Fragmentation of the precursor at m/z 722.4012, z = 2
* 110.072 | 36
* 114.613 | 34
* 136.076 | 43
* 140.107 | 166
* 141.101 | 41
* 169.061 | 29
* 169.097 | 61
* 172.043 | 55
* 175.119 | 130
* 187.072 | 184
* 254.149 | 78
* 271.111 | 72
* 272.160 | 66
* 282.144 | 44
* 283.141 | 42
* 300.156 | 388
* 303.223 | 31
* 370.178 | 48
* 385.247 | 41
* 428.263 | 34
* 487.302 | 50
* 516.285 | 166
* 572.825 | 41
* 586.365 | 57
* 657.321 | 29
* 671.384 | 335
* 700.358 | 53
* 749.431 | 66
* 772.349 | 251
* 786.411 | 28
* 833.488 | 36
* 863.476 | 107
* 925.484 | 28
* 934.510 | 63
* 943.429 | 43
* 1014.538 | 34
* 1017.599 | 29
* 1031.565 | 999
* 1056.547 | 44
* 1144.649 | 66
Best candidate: EGIIPANYVQK(prop)R
Estimated probability: 0.90
Mods: propionylation on K11
Molecular formula: C65H106N18O19
Calculated mass: 1442.7882 Da
Backbone bonds with an ion: 9 of 11
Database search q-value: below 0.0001
Protein's organism: Homo sapiens
Measured neutral mass: 1442.788 Da
Peak identities:
* 110.072 | 36 unknown
* 114.613 | 34 unknown
* 136.076 | 43 Y immonium
* 140.107 | 166 unknown
* 141.101 | 41 int(PA-CO)
* 169.061 | 29 b2-H2O
* 169.097 | 61 int(PA)
* 172.043 | 55 unknown
* 175.119 | 130 y1
* 187.072 | 184 b2
* 254.149 | 78 unknown
* 271.111 | 72 unknown
* 272.160 | 66 a3
* 282.144 | 44 b3-H2O
* 283.141 | 42 int(PAN)
* 300.156 | 388 b3
* 303.223 | 31 unknown
* 370.178 | 48 unknown
* 385.247 | 41 unknown
* 428.263 | 34 unknown
* 487.302 | 50 y3
* 516.285 | 166 y8^2
* 572.825 | 41 y9^2
* 586.365 | 57 y4
* 657.321 | 29 unknown
* 671.384 | 335 unknown
* 700.358 | 53 unknown
* 749.431 | 66 y5
* 772.349 | 251 unknown
* 786.411 | 28 unknown
* 833.488 | 36 unknown
* 863.476 | 107 y6
* 925.484 | 28 unknown
* 934.510 | 63 y7
* 943.429 | 43 unknown
* 1014.538 | 34 y8-NH3
* 1017.599 | 29 unknown
* 1031.565 | 999 y8
* 1056.547 | 44 unknown
* 1144.649 | 66 y9

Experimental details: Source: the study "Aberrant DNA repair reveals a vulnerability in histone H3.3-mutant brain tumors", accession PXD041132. The sample material stems from Homo sapiens. Conditions of this sample: strain: U2OS; material: cells (histone gel bands from total extract). Digested with trypsin. Instrument = Q Exactive HF; fragmentation = HCD.